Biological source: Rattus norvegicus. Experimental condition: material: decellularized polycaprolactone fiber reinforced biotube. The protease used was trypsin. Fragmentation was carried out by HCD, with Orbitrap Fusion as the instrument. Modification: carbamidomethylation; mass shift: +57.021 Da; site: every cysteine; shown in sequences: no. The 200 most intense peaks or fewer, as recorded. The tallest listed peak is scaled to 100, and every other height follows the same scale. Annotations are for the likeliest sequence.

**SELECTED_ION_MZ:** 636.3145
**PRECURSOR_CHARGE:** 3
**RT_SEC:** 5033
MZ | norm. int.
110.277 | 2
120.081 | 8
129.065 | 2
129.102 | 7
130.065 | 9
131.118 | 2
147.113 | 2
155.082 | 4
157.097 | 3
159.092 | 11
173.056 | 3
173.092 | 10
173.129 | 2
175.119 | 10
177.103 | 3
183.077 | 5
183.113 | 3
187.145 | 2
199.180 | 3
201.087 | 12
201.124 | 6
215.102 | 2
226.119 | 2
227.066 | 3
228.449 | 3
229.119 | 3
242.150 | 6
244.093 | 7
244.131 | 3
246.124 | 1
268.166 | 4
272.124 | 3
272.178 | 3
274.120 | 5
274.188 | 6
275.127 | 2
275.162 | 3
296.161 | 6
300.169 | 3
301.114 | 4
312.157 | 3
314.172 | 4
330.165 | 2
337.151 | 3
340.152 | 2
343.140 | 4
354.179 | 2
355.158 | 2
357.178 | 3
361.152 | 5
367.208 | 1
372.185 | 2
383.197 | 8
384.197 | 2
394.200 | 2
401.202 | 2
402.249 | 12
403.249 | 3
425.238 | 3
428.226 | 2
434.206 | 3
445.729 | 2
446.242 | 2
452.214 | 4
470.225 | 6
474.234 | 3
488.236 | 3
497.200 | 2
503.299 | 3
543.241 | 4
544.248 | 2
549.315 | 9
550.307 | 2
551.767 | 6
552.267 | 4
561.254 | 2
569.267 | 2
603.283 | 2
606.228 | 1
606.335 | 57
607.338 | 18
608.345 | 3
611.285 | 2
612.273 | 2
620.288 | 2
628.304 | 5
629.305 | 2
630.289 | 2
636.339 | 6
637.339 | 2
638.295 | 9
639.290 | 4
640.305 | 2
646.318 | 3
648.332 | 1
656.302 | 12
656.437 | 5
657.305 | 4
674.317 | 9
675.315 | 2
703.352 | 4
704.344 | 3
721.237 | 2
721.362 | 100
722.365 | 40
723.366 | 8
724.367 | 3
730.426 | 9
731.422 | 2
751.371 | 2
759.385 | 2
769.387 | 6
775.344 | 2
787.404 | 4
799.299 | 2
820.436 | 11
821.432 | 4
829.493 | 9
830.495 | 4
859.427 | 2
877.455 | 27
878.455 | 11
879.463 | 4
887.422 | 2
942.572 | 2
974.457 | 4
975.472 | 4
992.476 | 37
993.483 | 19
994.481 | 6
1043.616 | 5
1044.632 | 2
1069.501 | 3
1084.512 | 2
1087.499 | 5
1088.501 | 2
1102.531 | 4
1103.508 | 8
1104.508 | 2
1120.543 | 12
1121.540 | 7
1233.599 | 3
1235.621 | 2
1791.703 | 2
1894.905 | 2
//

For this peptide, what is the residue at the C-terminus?
It is arginine (R).

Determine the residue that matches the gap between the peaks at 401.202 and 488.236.
Observed difference: 87.034. Matching residue: serine (S). Residue mass: 87.032.

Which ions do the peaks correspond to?
175.119: y1 +R, 274.188: y2 +V, 402.249: y3 +Q, 549.315: y4 +F, 275.162: y4(2+), 606.335: y5 +G, 721.362: y6 +D, 820.436: y7 +V, 877.455: y8 +G, 992.476: y9 +D, 1120.543: y10 +Q, 201.087: b2 +EA, 314.172: b3 +L, 401.202: b4 +S, 488.236: b5 +S, 674.317: b6 +W, 787.404: b7 +L, 1087.499: b10 +QDG, 703.352: y6-H2O, 704.344: y6-NH3, 974.457: y9-H2O, 1102.531: y10-H2O, 1103.508: y10-NH3, 551.767: y10-H2O(2+), 183.077: b2-H2O, 296.161: b3-H2O, 383.197: b4-H2O, 470.225: b5-H2O, 656.302: b6-H2O, 769.387: b7-H2O, 1069.501: b10-H2O, 173.092: a2, 646.318: a6, 129.102: int GV-CO, 157.097: int GV, 173.056: int DG, 173.129: int LS-CO, 183.113: int LS-H2O, 201.124: int LS, 215.102: int VD, 242.150: int LQ, 244.093: int QD, 246.124: int SW-CO, 272.124: int DGV, 272.178: int WL-CO, 274.120: int SW, 300.169: int WL, 301.114: int QDG, 343.140: int SSW-H2O, 357.178: int LQD, 361.152: int SSW, 474.234: int LSSW, 120.081: imm. F, 159.092: imm. W, 384.197: b4-H2O M+1, 403.249: y3 M+1, 552.267: y10-H2O(2+) M+1, 607.338: y5 M+1, 608.345: y5 M+2, 657.305: b6-H2O M+1, 675.315: b6 M+1, 722.365: y6 M+1, 723.366: y6 M+2, 724.367: y6 M+3, 821.432: y7 M+1, 878.455: y8 M+1, 879.463: y8 M+2, 993.483: y9 M+1, 994.481: y9 M+2, 1088.501: b10 M+1, 1104.508: y10-NH3 M+1, 1121.540: y10 M+1

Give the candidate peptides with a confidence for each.
- EALSSWLQDGVDGFQVR - high, 99%

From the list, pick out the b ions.
b2, b3, b4, b5, b6, b7 and b10.

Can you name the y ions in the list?
y1, y2, y3, y4, y5, y6, y7, y8, y9 and y10.